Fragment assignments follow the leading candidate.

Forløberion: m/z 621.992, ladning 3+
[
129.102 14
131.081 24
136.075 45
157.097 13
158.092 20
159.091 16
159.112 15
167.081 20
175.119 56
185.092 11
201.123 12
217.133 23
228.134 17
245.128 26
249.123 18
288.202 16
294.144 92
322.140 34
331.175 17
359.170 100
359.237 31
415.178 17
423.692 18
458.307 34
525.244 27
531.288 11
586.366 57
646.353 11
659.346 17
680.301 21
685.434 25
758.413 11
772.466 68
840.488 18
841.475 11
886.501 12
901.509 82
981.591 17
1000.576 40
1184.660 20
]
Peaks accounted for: 131.081: a1, 136.075: imm. Y, 157.097: PS-CO internal, 158.092: y1-NH3, 167.081: PS-H2O internal, 175.119: y1, 185.092: PS internal, 217.133: PF-CO internal, 228.134: VQ internal, 245.128: PF internal, 288.202: y2, 294.144: a2, 322.140: b2, 359.170: PFN internal, 359.237: y3, 458.307: y4, 586.366: y5, 680.301: b5, 685.434: y6, 772.466: y7, 901.509: y8, 1000.576: y9, 1184.660: y11
Candidate peptides:
1. [Carbamidomethyl]-TYPFNPSVESVQVALR (prob. 0.65)

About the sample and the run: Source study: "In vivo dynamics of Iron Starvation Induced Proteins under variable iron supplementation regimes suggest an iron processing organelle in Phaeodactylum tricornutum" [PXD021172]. Organism(s): Phaeodactylum tricornutum. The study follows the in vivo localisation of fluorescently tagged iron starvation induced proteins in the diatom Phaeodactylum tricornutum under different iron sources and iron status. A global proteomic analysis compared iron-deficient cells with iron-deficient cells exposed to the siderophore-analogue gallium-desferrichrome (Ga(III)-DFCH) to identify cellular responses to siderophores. Sample details: material: cells. The peptides result from digestion with trypsin. These spectra were measured on Q Exactive Plus.